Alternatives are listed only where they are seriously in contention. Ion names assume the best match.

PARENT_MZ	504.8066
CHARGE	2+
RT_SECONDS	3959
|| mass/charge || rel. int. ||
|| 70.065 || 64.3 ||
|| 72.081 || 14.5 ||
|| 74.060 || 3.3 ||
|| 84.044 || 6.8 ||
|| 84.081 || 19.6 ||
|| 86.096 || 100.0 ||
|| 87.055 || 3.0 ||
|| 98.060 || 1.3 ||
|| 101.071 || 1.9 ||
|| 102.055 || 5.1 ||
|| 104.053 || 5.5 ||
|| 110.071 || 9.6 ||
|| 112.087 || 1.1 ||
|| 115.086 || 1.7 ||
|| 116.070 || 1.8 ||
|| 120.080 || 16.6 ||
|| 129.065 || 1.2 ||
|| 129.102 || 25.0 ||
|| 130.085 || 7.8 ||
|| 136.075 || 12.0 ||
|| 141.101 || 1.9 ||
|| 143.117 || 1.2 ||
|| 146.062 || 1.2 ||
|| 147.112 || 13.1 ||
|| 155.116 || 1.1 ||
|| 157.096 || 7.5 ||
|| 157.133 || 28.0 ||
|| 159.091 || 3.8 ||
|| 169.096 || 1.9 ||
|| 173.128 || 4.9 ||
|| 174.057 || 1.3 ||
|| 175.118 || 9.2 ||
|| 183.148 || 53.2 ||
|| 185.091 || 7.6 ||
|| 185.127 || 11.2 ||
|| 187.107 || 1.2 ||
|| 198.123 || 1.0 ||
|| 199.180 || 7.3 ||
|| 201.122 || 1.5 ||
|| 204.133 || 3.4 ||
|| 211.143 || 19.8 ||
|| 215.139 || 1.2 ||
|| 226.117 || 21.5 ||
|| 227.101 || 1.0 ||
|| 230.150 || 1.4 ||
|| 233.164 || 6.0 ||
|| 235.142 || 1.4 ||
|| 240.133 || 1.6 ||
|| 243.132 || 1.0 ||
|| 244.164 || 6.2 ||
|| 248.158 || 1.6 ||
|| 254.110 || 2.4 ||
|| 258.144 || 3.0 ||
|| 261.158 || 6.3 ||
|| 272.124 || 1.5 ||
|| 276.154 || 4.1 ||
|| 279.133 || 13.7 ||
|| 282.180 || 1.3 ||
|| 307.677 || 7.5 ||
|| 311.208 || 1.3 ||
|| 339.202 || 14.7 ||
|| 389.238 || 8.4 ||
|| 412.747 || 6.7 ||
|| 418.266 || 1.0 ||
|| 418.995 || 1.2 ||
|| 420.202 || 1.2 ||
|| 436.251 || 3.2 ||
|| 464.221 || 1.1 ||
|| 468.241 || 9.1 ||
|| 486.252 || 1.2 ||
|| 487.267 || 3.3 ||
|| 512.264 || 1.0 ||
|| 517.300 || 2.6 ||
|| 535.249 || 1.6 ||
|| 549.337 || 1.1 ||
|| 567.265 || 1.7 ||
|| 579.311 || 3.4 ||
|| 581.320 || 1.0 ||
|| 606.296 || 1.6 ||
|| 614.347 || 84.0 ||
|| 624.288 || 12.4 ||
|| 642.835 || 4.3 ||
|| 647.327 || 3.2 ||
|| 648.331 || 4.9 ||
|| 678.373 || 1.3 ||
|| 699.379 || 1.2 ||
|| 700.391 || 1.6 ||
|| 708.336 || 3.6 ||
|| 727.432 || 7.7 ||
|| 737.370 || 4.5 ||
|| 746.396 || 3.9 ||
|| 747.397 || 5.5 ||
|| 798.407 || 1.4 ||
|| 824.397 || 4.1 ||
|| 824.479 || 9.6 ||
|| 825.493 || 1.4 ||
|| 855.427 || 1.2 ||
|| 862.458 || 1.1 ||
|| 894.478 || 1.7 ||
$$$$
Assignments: 147.112 = y1; 276.154 = y2; 389.238 = y3; 517.300 = y4; 614.347 = y5; 307.677 = y5++; 727.432 = y6; 824.479 = y7; 412.747 = y7++; 185.127 = b2; 282.180 = b3; 129.102 = y1-H2O; 130.085 = y1-NH3; 258.144 = y2-H2O; 157.133 = a2; 141.101 = internal-AP-CO; 169.096 = internal-AP; 183.148 = internal-PL-CO; 198.123 = internal-PQ-CO; 211.143 = internal-PL; 215.139 = internal-IE-CO; 226.117 = internal-PQ; 243.132 = internal-IE; 339.202 = internal-LPQ; 436.251 = internal-PLPQ; 468.241 = internal-PQIE; 549.337 = internal-PLPQI; 70.065 = P immonium; 84.044 = E-H2O immonium; 84.081 = K-NH3 immonium; 86.096 = L/I immonium; 101.071 = Q immonium; 102.055 = E immonium
ID: LAPLPQIEK
Chance of being right: 0.99
Molecular formula: C47H81N11O13
Error: -2.9 ppm
Cleavages seen: 7 of 8
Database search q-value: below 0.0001
Residues the ladder does not order: L1-A2

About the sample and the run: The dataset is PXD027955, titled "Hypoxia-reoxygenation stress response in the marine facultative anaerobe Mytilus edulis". The sample material stems from Mytilus edulis. Experimental condition: material: digestive gland mitochondria; extract: phosphoprotein enrichment; treatment: normoxic control. The sample was digested using trypsin. The peptides were measured on Q Exactive.